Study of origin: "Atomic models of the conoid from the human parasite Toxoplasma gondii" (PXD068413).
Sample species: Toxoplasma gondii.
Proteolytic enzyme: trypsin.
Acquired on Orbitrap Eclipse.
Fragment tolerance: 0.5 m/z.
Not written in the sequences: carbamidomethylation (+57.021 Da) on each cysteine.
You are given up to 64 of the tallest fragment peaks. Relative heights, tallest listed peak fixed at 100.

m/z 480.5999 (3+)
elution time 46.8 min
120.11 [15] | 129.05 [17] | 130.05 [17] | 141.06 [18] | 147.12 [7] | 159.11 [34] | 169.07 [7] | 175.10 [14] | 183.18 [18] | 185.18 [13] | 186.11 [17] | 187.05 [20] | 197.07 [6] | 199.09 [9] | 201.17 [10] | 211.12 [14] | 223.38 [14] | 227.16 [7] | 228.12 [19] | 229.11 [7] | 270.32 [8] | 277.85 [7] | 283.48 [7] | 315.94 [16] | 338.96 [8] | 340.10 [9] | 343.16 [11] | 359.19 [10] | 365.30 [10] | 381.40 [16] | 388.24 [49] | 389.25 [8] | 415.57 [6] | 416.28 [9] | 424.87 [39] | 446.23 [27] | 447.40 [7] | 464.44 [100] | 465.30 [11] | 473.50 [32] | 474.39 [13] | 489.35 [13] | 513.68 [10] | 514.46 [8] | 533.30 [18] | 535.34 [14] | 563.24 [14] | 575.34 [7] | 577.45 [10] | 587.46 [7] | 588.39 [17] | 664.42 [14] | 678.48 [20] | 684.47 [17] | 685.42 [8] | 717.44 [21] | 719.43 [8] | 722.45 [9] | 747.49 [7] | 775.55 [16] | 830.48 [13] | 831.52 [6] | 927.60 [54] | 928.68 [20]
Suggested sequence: ADLNVPLEVGKER, 0.99
Mods: none; Error: -0.1 ppm; Cleavages seen: 8 of 12; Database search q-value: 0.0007; From protein: Phosphoglycerate kinase (PGKII, S8FB50); Residues: 200-212; Neutral mass: 1438.778 Da; Order not shown by the fragments: A1-D2, L3-N4, G10-E12
Peak identities: y1 175.10, y4 489.35, y5 588.39, y6 717.44, y6(2+) 359.19, y7 830.48, y7(3+) 277.85, y8 927.60, y8(2+) 464.44, y9(3+) 343.16, b2 187.05, b2-18 169.07, a2 159.11, y7 iso1 831.52, y8 iso1 928.68